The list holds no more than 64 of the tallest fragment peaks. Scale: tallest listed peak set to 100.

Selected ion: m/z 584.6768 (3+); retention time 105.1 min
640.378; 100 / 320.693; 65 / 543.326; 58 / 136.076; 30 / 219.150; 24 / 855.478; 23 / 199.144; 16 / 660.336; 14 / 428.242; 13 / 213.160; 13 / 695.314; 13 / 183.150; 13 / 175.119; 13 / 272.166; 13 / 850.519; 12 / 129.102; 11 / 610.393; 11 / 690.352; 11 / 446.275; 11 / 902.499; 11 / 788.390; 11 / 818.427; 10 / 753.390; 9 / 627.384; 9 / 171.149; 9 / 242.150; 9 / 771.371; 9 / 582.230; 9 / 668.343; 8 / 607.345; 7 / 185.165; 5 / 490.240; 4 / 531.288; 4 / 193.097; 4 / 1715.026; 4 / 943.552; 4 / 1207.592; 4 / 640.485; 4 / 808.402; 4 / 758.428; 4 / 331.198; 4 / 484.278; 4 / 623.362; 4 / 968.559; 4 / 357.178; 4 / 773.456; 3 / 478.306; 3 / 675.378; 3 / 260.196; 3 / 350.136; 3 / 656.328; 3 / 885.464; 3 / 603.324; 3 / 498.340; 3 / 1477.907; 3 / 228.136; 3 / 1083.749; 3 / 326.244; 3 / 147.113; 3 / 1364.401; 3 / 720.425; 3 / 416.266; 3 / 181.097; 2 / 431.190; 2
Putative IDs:
1. VLIQVGYEPLPPTIGR, confident
Matched intensity: 54%; Bonds covered: 9 of 15; Source protein: Mitochondrial carrier homolog 2 (Mtch2, Q791V5); Organism: Mus musculus; Order taken from the database: V1-L2, Q4-G6, P9-L10, T13-G15
Peak annotations:
136.076,Imm-Y
175.119,y1
185.165,a2
213.160,b2
228.136,internal QV
242.150,internal IQ
272.166,y5 2+
320.693,y6 2+
326.244,b3
350.136,internal GYE
446.275,y4
543.326,y5
610.393,b6
640.378,y6
773.456,b7
850.519,y8
885.464,b8-NH3
902.499,b8
Probable co-eluting peptide: VVLPMELPIR/2 at m/z 583.85, with b2 199.144, y4 498.340, y5 627.384, y6 758.428, y7 855.478, y8 968.559

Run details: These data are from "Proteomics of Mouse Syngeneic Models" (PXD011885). The sample is from Mus musculus. Experimental condition: strain: RENCA; tumor type: renal cancer; extract: membrane-enriched fraction. Proteins were proteolysed with trypsin. MS/MS on Q Exactive, fragmentation by HCD.